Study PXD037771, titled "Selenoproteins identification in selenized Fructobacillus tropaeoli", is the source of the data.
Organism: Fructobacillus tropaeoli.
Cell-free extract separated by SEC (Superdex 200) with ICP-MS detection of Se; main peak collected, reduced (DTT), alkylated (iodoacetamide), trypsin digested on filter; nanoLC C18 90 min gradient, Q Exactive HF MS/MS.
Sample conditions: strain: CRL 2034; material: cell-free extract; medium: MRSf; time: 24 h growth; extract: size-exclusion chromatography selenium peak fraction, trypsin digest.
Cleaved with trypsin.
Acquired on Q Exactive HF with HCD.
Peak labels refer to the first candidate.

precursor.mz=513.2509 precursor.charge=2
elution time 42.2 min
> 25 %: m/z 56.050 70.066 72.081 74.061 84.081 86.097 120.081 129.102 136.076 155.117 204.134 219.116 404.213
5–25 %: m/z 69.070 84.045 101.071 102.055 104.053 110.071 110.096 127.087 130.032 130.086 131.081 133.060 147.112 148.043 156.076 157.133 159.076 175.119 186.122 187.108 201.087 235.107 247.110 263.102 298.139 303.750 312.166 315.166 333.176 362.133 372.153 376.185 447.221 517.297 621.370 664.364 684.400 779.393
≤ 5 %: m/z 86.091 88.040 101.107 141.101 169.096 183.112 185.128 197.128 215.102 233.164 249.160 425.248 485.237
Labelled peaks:
* 72.081 = imm(V)
* 84.045 = imm(E-H2O)
* 84.081 = imm(K-NH3)
* 86.097 = imm(L/I)
* 88.040 = imm(D)
* 101.107 = imm(K)
* 102.055 = imm(E)
* 104.053 = imm(M)
* 120.081 = imm(F)
* 129.102 = y1-H2O
* 130.086 = y1-NH3
* 147.112 = y1
* 157.133 = LA-CO internal
* 183.112 = b2-CH4SO
* 185.128 = LA internal
* 186.122 = y2-H2O
* 187.108 = y2-NH3
* 201.087 = AE internal
* 204.134 = y2
* 215.102 = VD internal
* 219.116 = a2
* 235.107 = DF-CO internal
* 247.110 = b2
* 263.102 = DF internal
* 298.139 = b3-CH4SO
* 315.166 = y3-H2O
* 333.176 = y3
* 376.185 = DFL internal
* 404.213 = y4
* 447.221 = DFLA internal
* 517.297 = y5
* 664.364 = y6
* 779.393 = y7
ID: M[+15.9949]VDFLAEGK (prob. 0.99)
Formula: C45H72N10O15S
Precursor mass error: -2.6 ppm
Cleavages seen: 7 of 8
From protein: ABC transporter ATP-binding protein (FTRO_0070210, A0A3F3HC81)
Precursor neutral mass: 1024.487 Da
Residues the ladder does not order: M1-V2